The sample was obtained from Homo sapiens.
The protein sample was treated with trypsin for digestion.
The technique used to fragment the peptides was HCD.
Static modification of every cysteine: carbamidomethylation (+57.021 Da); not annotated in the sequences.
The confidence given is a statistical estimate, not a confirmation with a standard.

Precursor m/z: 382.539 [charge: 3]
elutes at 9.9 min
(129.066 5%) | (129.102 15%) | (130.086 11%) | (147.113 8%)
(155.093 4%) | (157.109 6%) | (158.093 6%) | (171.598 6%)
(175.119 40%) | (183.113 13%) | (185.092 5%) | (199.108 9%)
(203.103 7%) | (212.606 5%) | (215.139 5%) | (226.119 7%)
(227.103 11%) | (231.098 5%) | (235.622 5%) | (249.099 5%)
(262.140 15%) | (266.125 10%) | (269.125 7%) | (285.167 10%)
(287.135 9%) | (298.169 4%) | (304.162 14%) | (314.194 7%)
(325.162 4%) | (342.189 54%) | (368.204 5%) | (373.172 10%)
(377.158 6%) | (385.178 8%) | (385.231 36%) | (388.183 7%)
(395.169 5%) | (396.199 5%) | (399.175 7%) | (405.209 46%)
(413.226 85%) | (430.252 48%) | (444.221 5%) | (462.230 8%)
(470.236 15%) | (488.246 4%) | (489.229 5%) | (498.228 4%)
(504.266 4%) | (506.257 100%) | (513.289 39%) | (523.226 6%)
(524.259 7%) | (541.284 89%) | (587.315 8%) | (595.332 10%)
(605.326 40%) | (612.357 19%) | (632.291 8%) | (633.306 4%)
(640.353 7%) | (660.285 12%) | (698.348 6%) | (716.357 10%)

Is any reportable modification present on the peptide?
No, there is none to report.

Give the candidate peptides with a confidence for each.
RQGAQVTTER [99%]

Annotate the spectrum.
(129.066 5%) [internal GA] | (129.102 15%) [n/a] | (130.086 11%) [n/a] | (147.113 8%) [n/a]
(155.093 4%) [n/a] | (157.109 6%) [y1-H2O] | (158.093 6%) [y1-NH3] | (171.598 6%) [b3²⁺]
(175.119 40%) [y1] | (183.113 13%) [n/a] | (185.092 5%) [internal TT-H2O] | (199.108 9%) [n/a]
(203.103 7%) [internal TT] | (212.606 5%) [n/a] | (215.139 5%) [n/a] | (226.119 7%) [n/a]
(227.103 11%) [n/a] | (231.098 5%) [internal TE] | (235.622 5%) [n/a] | (249.099 5%) [n/a]
(262.140 15%) [b5-H2O²⁺] | (266.125 10%) [n/a] | (269.125 7%) [n/a] | (285.167 10%) [b2]
(287.135 9%) [y2-NH3] | (298.169 4%) [n/a] | (304.162 14%) [y2] | (314.194 7%) [a3]
(325.162 4%) [b3-NH3] | (342.189 54%) [b3] | (368.204 5%) [n/a] | (373.172 10%) [n/a]
(377.158 6%) [n/a] | (385.178 8%) [n/a] | (385.231 36%) [a4] | (388.183 7%) [y3-NH3]
(395.169 5%) [n/a] | (396.199 5%) [b4-NH3] | (399.175 7%) [n/a] | (405.209 46%) [y3]
(413.226 85%) [b4] | (430.252 48%) [n/a] | (444.221 5%) [n/a] | (462.230 8%) [n/a]
(470.236 15%) [n/a] | (488.246 4%) [y4-H2O] | (489.229 5%) [y4-NH3] | (498.228 4%) [n/a]
(504.266 4%) [n/a] | (506.257 100%) [y4] | (513.289 39%) [a5] | (523.226 6%) [n/a]
(524.259 7%) [b5-NH3] | (541.284 89%) [b5] | (587.315 8%) [y5-H2O] | (595.332 10%) [n/a]
(605.326 40%) [y5] | (612.357 19%) [a6] | (632.291 8%) [n/a] | (633.306 4%) [n/a]
(640.353 7%) [b6] | (660.285 12%) [n/a] | (698.348 6%) [n/a] | (716.357 10%) [y6-NH3]

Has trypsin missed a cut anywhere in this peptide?
1, after R1.

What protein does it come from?
Sialic acid-binding Ig-like lectin 5 (SIGLEC5, O15389), residues 217 to 226; the same sequence is also encoded elsewhere (other genes: 1).

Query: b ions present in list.
b2, b3, b4, b5 and b6.

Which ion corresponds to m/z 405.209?
At m/z 405.209: y3, corresponding to the last 3 residues (TER), charge 1+.